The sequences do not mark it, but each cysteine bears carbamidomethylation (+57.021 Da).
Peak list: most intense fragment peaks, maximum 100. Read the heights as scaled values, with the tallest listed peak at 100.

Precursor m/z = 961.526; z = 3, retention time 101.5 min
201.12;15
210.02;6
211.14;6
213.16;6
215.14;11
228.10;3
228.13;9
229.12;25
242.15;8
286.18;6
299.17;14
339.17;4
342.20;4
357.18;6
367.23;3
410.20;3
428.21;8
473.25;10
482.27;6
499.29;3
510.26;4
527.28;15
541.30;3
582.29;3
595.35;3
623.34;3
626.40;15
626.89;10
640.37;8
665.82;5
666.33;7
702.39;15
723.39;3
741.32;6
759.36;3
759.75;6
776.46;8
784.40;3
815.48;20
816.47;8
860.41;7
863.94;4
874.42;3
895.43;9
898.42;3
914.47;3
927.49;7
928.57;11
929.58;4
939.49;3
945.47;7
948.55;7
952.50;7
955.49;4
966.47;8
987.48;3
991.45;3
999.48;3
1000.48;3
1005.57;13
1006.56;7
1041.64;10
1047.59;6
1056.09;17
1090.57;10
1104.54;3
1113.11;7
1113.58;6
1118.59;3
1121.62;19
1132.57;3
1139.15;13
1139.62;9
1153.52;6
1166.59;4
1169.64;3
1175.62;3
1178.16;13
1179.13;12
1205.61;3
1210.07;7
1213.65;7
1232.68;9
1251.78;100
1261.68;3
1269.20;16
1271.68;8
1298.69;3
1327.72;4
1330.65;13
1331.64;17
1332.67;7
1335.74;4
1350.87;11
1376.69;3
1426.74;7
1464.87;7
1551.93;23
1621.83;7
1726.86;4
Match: VELNALMTDETISNVPILILGNKIDR selected as M+1 - 90%
Modifications: none; Calculated mass: 2880.5630 Da; Source protein: Small COPII coat GTPase SAR1A (SAR1A, Q9NR31); Residues: 113-138; Organism: Homo sapiens; Neutral mass: 2881.556 Da (M+1 peak); Order not fixed by the main ion series: V1-E2, E10-I12, P16-I17, G21-R26
Interpreted peaks:
201.12 a(2)
211.14 int PI
215.14 int TI
228.13 int LN
229.12 b(2)
299.17 int LNA
339.17 int ELN-H2O
342.20 b(3)
357.18 int ELN
428.21 int ELNA
499.29 a(5)
510.26 b(5)-NH3
527.28 b(5)
623.34 b(6)-NH3
626.40 y(11)++
640.37 b(6)
702.39 y(6)
776.46 y(14)++
815.48 y(7)
928.57 y(8)
987.48 b(9)
1005.57 y(18)++
1041.64 y(9)
1047.59 y(19)-NH3++
1056.09 y(19)++
1113.11 y(20)-NH3++
1121.62 y(20)++
1169.64 y(21)-NH3++
1178.16 y(21)++
1213.65 y(22)++
1251.78 y(11)
1261.68 y(23)-H2O++
1330.65 b(12)
1331.64 b(12) M+1
1350.87 y(12)
1464.87 y(13)
1551.93 y(14)

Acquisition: The origin of the sample is Homo sapiens. Experimental condition: material: lung tissue; clinical group: lung adenocarcinoma tumor; method: nanoLC-MS/MS, Q Exactive Plus, data-dependent, label-free. Enzymatic digestion was performed using trypsin. Fragment ions were generated by HCD.